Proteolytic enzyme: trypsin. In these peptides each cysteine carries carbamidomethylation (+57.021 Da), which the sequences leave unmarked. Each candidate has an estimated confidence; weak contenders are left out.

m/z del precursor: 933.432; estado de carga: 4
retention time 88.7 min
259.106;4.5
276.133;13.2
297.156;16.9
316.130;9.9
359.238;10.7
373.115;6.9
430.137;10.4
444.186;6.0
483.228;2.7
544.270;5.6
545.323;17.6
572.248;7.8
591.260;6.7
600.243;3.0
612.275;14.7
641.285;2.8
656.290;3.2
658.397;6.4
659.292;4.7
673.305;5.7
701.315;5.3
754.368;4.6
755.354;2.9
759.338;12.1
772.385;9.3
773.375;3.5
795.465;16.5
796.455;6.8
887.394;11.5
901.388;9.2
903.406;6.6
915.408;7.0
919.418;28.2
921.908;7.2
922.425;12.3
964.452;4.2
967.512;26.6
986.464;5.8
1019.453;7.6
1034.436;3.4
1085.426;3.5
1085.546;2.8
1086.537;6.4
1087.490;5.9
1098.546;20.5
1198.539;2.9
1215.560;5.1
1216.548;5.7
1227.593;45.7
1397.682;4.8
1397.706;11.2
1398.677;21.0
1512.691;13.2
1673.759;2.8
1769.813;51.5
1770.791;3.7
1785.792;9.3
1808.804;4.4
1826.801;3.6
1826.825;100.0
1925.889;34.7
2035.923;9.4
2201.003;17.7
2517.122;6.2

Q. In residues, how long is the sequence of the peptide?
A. 33 residues long.

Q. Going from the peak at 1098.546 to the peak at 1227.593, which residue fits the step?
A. The residue mass of glutamate (E) is 129.043, which matches the gap of 129.047.

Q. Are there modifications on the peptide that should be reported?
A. Yes - oxidation on M9.

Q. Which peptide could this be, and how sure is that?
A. ISGTNAEVM(ox)PAQWEFQVGPCDGIEMGDHLWLAR
Reliability: almost certain, 99%

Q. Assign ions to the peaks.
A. {"y3": 359.24, "y4": 545.32, "y5": 658.40, "y6": 795.47, "y8": 967.51, "y9": 1098.55, "y10": 1227.59, "y12": 1397.71, "y15": 1769.81, "y16": 1826.83, "y17": 1925.89, "y19": 2201.00, "b6": 544.27, "b7": 673.31, "b8": 772.39, "b9": 919.42, "b11": 1087.49, "b12": 1215.56, "y16-H2O": 1808.80, "y18-H2O": 2035.92, "b7-NH3": 656.29, "b8-H2O": 754.37, "b8-NH3": 755.35, "b12-NH3": 1198.54, "b14-H2O": 1512.69, "int. FQ": 276.13, "int. PAQ": 297.16, "int. WE": 316.13, "int. PCD": 373.12, "int. GPCD": 430.14, "int. QWE": 444.19, "int. PAQWE": 612.28, "int. PAQWEF": 759.34}

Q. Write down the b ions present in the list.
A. b6, b7, b8, b9, b11 and b12.

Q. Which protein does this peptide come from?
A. Glutamine synthetase (SMACR_06609, A0A8S8ZPY6), residues 191 to 223.

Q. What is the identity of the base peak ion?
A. m/z 1826.825 is labelled y16, which refers to the last 16 residues (GPCDGIEMGDHLWLAR), charge 1+.

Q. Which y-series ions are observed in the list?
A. y3, y4, y5, y6, y8, y9, y10, y12, y15, y16, y17 and y19.